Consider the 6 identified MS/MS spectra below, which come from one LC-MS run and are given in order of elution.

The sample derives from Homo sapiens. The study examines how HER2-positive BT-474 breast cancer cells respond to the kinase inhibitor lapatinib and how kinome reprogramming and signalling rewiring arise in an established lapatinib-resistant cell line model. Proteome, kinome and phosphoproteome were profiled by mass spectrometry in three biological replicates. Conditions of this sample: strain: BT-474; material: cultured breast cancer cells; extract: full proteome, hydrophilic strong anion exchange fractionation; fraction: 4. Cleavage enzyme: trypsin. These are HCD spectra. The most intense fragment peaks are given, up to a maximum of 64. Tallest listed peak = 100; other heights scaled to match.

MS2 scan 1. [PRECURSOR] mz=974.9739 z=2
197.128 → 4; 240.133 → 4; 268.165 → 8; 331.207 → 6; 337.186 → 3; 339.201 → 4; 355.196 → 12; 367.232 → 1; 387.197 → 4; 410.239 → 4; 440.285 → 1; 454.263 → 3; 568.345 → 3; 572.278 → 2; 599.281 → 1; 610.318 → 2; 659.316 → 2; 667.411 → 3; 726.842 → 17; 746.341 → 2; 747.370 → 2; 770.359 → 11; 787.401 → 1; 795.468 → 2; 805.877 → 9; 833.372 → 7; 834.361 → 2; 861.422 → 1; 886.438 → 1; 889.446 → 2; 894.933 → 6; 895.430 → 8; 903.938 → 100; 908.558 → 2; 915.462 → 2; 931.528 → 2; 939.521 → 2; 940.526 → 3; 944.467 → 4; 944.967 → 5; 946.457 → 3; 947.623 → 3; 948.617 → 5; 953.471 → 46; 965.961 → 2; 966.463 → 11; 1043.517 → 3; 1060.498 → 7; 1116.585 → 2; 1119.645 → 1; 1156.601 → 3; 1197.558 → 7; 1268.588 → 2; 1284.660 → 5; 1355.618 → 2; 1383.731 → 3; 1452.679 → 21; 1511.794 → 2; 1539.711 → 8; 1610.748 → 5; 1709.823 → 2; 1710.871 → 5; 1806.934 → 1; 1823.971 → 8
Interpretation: [+43.0058]-VPVASPSAHNISSSGGAPDR (prob. 99%)
Mods: carbamylation on the N-terminus | Monoisotopic mass: 1947.9399 Da | Precursor mass error: -3.4 ppm | Bond coverage: 14 of 19
Fragment assignments: 387.197 -> y3 +PDR | 572.278 -> y6 +GGA | 746.341 -> y8 +SS | 833.372 -> y9 +S | 946.457 -> y10 +I | 1060.498 -> y11 +N | 1197.558 -> y12 +H | 599.281 -> y12++ | 1268.588 -> y13 +A | 1355.618 -> y14 +S | 1452.679 -> y15 +P | 726.842 -> y15++ | 1539.711 -> y16 +S | 770.359 -> y16++ | 1610.748 -> y17 +A | 805.877 -> y17++ | 1709.823 -> y18 +V | 903.938 -> y19++ +P | 240.133 -> b2 +[+43.0058]-VP | 339.201 -> b3 +V | 410.239 -> b4 +A | 889.446 -> b9 | 1116.585 -> b11 +NI | 894.933 -> y19-H2O++ | 895.430 -> y19-NH3++ | 965.961 -> prec-H2O++ | 966.463 -> prec-NH3++ | 197.128 -> internal PV | 268.165 -> internal PVA | 355.196 -> internal PVAS

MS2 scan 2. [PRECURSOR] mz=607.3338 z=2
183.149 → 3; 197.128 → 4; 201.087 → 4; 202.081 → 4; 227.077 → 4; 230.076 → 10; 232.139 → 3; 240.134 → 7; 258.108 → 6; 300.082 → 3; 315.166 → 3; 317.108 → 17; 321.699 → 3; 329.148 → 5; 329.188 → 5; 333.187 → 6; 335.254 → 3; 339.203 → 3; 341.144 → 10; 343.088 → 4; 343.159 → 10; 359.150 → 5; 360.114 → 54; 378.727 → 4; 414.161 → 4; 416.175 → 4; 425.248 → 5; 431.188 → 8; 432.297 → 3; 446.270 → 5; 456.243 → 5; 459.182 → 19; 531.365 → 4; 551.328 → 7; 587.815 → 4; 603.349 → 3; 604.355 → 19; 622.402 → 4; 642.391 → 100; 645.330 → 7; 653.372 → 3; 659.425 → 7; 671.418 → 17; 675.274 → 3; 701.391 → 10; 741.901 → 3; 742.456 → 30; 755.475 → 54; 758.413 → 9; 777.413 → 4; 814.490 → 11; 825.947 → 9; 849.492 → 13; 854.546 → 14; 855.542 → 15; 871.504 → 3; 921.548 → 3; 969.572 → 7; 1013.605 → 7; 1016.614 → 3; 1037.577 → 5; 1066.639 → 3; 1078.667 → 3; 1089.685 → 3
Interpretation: [+43.0058]-SNDVLPVITGR (prob. 90%)
Mods: carbamylation on the N-terminus | Monoisotopic mass: 1212.6463 Da | Precursor mass error: +5.6 ppm | Bond coverage: 7 of 10
Fragment assignments: 232.139 -> y2 +GR | 333.187 -> y3 +T | 446.270 -> y4 +I | 642.391 -> y6 +PV | 321.699 -> y6++ | 755.475 -> y7 +L | 854.546 -> y8 +V | 969.572 -> y9 +D | 360.114 -> b3 +[+43.0058]-SND | 459.182 -> b4 +V | 227.077 -> b2-H2O | 343.088 -> b3-NH3 | 431.188 -> a4 | 197.128 -> internal PV | 202.081 -> internal ND-CO | 230.076 -> internal ND | 855.542 -> y8 isotope

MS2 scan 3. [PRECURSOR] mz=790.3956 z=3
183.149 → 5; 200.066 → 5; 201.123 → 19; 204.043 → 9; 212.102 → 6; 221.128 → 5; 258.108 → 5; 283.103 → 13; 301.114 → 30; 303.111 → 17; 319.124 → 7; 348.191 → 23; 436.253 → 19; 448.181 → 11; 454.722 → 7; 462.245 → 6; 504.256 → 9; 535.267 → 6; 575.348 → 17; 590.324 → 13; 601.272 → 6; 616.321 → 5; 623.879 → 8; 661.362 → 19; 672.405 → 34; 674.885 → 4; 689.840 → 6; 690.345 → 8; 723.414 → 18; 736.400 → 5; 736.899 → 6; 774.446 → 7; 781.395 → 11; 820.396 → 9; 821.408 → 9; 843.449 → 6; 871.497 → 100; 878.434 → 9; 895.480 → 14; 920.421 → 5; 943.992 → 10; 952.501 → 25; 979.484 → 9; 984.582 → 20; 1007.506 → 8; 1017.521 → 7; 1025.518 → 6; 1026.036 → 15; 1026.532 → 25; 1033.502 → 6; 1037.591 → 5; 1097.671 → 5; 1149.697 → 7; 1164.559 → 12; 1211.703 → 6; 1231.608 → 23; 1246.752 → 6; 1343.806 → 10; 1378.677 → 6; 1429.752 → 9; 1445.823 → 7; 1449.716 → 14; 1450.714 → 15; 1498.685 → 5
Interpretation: [+43.0058]-SSTFNSQEPHNILPLASSQIR (prob. 99%)
Mods: carbamylation on the N-terminus | Monoisotopic mass: 2368.1771 Da | Precursor mass error: -5.1 ppm | Bond coverage: 12 of 20
Fragment assignments: 590.324 -> y5 | 661.362 -> y6 +A | 774.446 -> y7 +L | 871.497 -> y8 +P | 436.253 -> y8++ | 984.582 -> y9 +L | 1097.671 -> y10 +I | 1211.703 -> y11 +N | 674.885 -> y12++ +H | 1445.823 -> y13 +P | 723.414 -> y13++ | 895.480 -> y16++ +SQE | 952.501 -> y17++ +N | 1026.036 -> y18++ +F | 319.124 -> b3 +[+43.0058]-SST | 1498.685 -> b13 | 843.449 -> y15-NH3++ | 943.992 -> y17-NH3++ | 1017.521 -> y18-NH3++ | 200.066 -> b2-H2O | 301.114 -> b3-H2O | 448.181 -> b4-H2O | 258.108 -> internal QE | 462.245 -> internal PHNI | 1026.532 -> y18++ isotope

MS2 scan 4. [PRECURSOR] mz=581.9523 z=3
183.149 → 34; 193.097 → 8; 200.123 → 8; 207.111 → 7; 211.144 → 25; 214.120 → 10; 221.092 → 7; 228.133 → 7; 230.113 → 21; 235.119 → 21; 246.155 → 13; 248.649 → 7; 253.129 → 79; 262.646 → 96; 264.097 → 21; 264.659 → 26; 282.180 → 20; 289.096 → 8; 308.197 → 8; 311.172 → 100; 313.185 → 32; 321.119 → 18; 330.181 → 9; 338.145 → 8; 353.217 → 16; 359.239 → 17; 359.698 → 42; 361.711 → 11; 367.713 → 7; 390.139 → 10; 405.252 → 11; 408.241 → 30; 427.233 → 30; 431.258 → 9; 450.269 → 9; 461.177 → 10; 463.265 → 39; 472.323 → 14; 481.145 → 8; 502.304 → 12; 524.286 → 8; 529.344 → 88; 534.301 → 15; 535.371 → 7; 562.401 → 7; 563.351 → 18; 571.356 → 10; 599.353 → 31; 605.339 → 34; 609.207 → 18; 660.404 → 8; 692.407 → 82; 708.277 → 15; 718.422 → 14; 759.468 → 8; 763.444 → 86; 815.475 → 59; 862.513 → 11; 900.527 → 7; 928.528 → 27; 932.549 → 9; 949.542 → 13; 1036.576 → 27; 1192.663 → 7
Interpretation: [+43.0058]-GYGC[+57.0215]AGVSSVAYGLLAR (prob. 99%)
Mods: carbamylation on the N-terminus and carbamidomethylation on C4 | Monoisotopic mass: 1742.8410 Da | Precursor mass error: -3.4 ppm | Bond coverage: 14 of 16
Fragment assignments: 246.155 -> y2 +AR | 359.239 -> y3 +L | 472.323 -> y4 +L | 529.344 -> y5 +G | 692.407 -> y6 +Y | 763.444 -> y7 +A | 862.513 -> y8 +V | 949.542 -> y9 +S | 1036.576 -> y10 +S | 1192.663 -> y12 +GV | 264.097 -> b2 +[+43.0058]-GY | 321.119 -> b3 +G | 481.145 -> b4 +C[+57.0215] | 609.207 -> b6 +AG | 708.277 -> b7 +V | 228.133 -> internal AGV | 289.096 -> internal GC[+57.0215]A

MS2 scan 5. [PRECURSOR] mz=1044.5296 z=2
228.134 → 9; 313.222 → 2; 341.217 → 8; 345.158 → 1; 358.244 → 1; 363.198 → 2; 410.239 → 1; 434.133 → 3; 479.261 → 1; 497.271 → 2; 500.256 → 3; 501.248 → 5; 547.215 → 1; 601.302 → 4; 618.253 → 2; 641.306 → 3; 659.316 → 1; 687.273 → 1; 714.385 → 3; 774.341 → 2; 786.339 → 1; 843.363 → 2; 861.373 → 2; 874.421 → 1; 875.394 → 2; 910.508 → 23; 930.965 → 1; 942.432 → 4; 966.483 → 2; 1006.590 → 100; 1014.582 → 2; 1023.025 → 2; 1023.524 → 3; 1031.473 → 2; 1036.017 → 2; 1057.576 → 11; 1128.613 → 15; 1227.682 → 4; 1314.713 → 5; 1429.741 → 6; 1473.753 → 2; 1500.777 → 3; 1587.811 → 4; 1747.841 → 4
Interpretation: [+43.0058]-LALC[+57.0215]SADSVAFPVLTHSTR (prob. 99%)
Mods: carbamylation on the N-terminus and carbamidomethylation on C4 | Monoisotopic mass: 2087.0470 Da | Precursor mass error: -1.1 ppm | Bond coverage: 15 of 18
Fragment assignments: 363.198 -> y3 +STR | 500.256 -> y4 +H | 601.302 -> y5 +T | 714.385 -> y6 +L | 910.508 -> y8 +PV | 1057.576 -> y9 +F | 1128.613 -> y10 +A | 1227.682 -> y11 +V | 1314.713 -> y12 +S | 1429.741 -> y13 +D | 1500.777 -> y14 +A | 1587.811 -> y15 +S | 1747.841 -> y16 +C[+57.0215] | 874.421 -> y16++ | 930.965 -> y17++ +L | 966.483 -> y18++ +A | 228.134 -> b2 +[+43.0058]-LA | 341.217 -> b3 +L | 501.248 -> b4 +C[+57.0215] | 659.316 -> b6 +SA | 774.341 -> b7 +D | 861.373 -> b8 +S | 1031.473 -> b10 +VA | 641.306 -> b6-H2O | 843.363 -> b8-H2O | 942.432 -> b9-H2O | 313.222 -> a3 | 1036.017 -> prec-NH3++ | 345.158 -> internal ALC[+57.0215] | 434.133 -> internal C[+57.0215]SAD

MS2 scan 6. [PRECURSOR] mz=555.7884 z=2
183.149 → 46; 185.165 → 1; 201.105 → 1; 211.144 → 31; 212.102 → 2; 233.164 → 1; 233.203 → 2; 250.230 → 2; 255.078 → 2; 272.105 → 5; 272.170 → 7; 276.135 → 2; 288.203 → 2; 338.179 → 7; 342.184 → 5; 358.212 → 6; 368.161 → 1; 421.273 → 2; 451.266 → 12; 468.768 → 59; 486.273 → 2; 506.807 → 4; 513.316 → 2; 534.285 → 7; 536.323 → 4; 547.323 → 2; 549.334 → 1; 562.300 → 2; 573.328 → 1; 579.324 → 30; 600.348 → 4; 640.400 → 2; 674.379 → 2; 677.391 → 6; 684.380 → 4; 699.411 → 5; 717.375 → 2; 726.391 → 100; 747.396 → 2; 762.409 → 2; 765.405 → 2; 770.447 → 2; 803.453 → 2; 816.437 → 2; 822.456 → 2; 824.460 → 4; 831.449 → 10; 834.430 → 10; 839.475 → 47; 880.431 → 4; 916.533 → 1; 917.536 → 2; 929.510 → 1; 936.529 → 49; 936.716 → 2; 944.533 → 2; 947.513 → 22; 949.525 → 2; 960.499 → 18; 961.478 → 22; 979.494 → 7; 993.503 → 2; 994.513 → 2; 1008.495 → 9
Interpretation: [+43.0058]-MPLFQIYR (prob. 99%)
Mods: carbamylation on the N-terminus | Monoisotopic mass: 1109.5692 Da | Precursor mass error: -6.2 ppm | Bond coverage: 6 of 7
Fragment assignments: 338.179 -> y2 +YR | 451.266 -> y3 +I | 579.324 -> y4 +Q | 726.391 -> y5 +F | 839.475 -> y6 +L | 936.529 -> y7 +P | 468.768 -> y7++ | 272.105 -> b2 +[+43.0058]-MP | 562.300 -> y4-NH3 | 822.456 -> y6-NH3 | 183.149 -> internal PL-CO | 211.144 -> internal PL | 276.135 -> internal FQ | 358.212 -> internal PLF | 486.273 -> internal PLFQ